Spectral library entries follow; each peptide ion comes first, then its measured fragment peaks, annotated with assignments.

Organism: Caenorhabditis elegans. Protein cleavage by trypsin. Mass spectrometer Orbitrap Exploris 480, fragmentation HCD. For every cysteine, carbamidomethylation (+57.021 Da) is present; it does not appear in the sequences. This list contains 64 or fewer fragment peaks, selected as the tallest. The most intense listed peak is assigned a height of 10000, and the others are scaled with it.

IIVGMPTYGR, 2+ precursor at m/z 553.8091
120.08=1438
129.07=441
129.10=266
136.07=363 [imm. Y]
157.13=532
175.12=1157 [y1]
183.15=268
185.16=412
199.18=7974 [a2]
227.17=4358 [b2]
235.11=1249
270.18=435 [int(IVG)]
294.13=484
297.15=866 [y5++]
302.65=544
303.18=643
349.65=293
358.16=1368
362.67=262 [y6++]
383.26=507 [b4]
393.68=1222
401.22=310 [int(IVGM)]
402.23=350
432.22=307
472.53=436
472.86=437
474.17=1254
494.19=354
503.26=1342
510.87=653
511.20=711
511.54=273
512.72=312
532.20=601
532.53=604
532.87=322
544.72=350
564.26=264
565.26=281
570.23=1125
576.28=504 [y5-NH3]
587.26=700
593.30=5210 [y5]
602.23=293
618.28=1555
634.75=591
666.75=363
676.35=287
678.34=308
689.32=3301
715.31=419
724.34=784 [y6]
769.33=405
781.36=5991 [y7]
802.40=1395
840.36=374
857.40=304
873.44=743
874.43=389
878.46=281
880.43=10000 [y8]
944.48=826
993.51=900 [y9]
994.53=372
Reliability: 0.90

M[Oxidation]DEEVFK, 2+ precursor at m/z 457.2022
120.08=4238 [imm. F]
127.09=156
129.10=1296 [y1-H2O]
130.09=527 [y1-NH3]
132.10=515
136.08=622
143.12=409
147.11=1304 [y1]
155.08=1587
173.09=6299
175.12=1106
176.11=262
189.12=279
201.09=3618
217.06=226
221.13=729
231.11=316
244.16=167
249.12=622
263.07=215 [b2]
276.17=198 [y2-H2O]
286.15=603
292.13=256
294.18=1163 [y2]
300.12=165
303.18=745
348.15=217
348.67=250
357.68=470
374.12=183
384.10=160
387.20=195
393.25=366 [y3]
394.17=189
404.19=256
425.20=2017 [prec-CH4SO++]
432.19=158
448.69=235 [prec-NH3++]
449.21=603
465.24=264
466.24=2720
483.17=176
504.28=157 [y4-H2O]
516.27=221
522.29=331 [y4]
526.30=216
550.26=172
556.22=273 [b5-CH4SO]
567.17=227
567.29=4673
577.27=324
633.32=326 [y5-H2O]
651.33=470 [y5]
696.34=749
697.33=440
705.87=214
706.35=151
714.35=10000
732.35=166
734.38=169
766.36=588 [y6]
776.35=430
825.39=545
843.39=748
Reliability: 0.99

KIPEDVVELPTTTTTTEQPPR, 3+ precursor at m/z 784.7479
120.08=457
129.10=10000
147.11=414
185.09=674
199.11=602
207.11=365
216.13=2347
226.15=362
227.10=350
242.19=632 [b2]
244.16=1903
256.13=347
282.14=419
298.17=345
342.13=371 [int(PED)]
363.20=795
369.22=2717 [y3]
441.20=368 [int(PEDV)]
481.27=547
497.28=912 [y4]
499.28=1537
540.27=501 [int(PEDVV)]
603.34=914
603.85=395
626.32=978 [y5]
633.31=407
647.32=452
647.82=476
658.89=475
660.37=566
665.33=712 [y12++]
667.38=3372
667.89=1217
669.31=921 [int(PEDVVE)]
682.37=397 [b6]
683.35=345
692.69=344
727.37=1997 [y6]
754.40=495 [b14-NH3++]
775.45=353
775.93=823
778.41=921
779.40=370
781.45=438 [b7]
782.38=1049
795.43=518
828.41=2493 [y7]
901.52=640
908.52=1101
910.48=1647 [b8]
929.46=1471 [y8]
962.52=404
995.58=544
1023.56=2345 [b9]
1030.51=1219 [y9]
1108.63=604
1131.56=764 [y10]
1187.68=710
1205.68=5142
1221.67=426 [b11]
1232.62=515 [y11]
1293.64=405
1324.72=631
1329.65=910 [y12]
Reliability: 0.99